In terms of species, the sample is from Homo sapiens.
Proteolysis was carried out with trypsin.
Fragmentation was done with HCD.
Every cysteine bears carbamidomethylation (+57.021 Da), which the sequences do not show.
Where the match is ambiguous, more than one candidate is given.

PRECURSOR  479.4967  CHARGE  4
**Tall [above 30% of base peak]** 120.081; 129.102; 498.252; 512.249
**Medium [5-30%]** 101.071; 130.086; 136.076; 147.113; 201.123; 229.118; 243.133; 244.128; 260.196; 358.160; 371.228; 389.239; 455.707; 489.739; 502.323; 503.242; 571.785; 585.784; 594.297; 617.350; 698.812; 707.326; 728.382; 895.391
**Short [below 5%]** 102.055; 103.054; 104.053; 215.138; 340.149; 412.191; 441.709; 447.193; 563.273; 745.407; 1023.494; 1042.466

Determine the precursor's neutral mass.
Result 1913.958 Da; calc: (m/z − 1.00728) × 4.

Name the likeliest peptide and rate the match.
KDEMYRSLFQDLELK - firm

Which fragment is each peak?
imm. Q 101.071
imm. E 102.055
imm. M 104.053
imm. F 120.081
y1-H2O 129.102
y1-NH3 130.086
imm. Y 136.076
y1 147.113
internal SL 201.123
internal LE-CO 215.138
internal DL 229.118
internal LE 243.133
b2 244.128
y2 260.196
internal DLE-H2O 340.149
internal DLE 358.160
y3-H2O 371.228
y3 389.239
b6 2+ 412.191
b7-NH3 2+ 447.193
b7 2+ 455.707
y4 502.323
b8-H2O 2+ 503.242
b8 2+ 512.249
b9 2+ 585.784
y5 617.350
b11-NH3 2+ 698.812
b11 2+ 707.326
y6-NH3 728.382
y6 745.407
b8 1023.494

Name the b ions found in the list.
b2, b6, b7, b8, b9 and b11.